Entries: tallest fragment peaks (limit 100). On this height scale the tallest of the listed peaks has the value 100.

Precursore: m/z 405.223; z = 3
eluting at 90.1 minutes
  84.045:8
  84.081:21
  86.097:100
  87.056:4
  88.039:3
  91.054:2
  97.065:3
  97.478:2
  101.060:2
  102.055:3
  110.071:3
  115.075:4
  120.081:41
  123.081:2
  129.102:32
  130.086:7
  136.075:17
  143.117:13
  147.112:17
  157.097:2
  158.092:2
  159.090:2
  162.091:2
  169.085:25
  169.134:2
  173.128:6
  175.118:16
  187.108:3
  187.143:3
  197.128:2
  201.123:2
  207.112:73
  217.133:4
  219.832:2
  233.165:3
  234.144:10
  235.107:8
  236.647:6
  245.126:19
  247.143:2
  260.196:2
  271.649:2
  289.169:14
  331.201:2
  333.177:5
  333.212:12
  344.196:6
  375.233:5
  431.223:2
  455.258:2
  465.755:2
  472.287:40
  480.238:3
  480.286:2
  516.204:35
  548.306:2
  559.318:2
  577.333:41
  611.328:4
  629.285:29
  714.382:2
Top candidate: REDDLLPSLR (very high, 99%)
Modified residues: none
Formula: C51H88N16O18
Share of listed intensity explained: 36%
Bonds covered: 5 of 9
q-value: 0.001
Protein match: Mitofusin FZO1 (FZO1, P38297)
Location: 65-74
Neutral mass: 1212.647 Da
Order taken from the database: R1-D4, S8-L9
Annotation: imm E-H2O at 84.045 | imm L/I at 86.097 | imm D at 88.039 | imm E at 102.055 | y1-NH3 at 158.092 | y1 at 175.118 | y4 2+ at 236.647 | y3 at 375.233 | y4-NH3 at 455.258 | y4 at 472.287 | b4 at 516.204 | b5 at 629.285

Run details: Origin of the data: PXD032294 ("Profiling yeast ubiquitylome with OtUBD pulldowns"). The sample originates from Saccharomyces cerevisiae. Sample conditions: material: whole cell lysate, affinity pulldown eluate; medium: YPD; time: mid-exponential phase. Digestion of the proteins employed trypsin. Spectra from Q Exactive.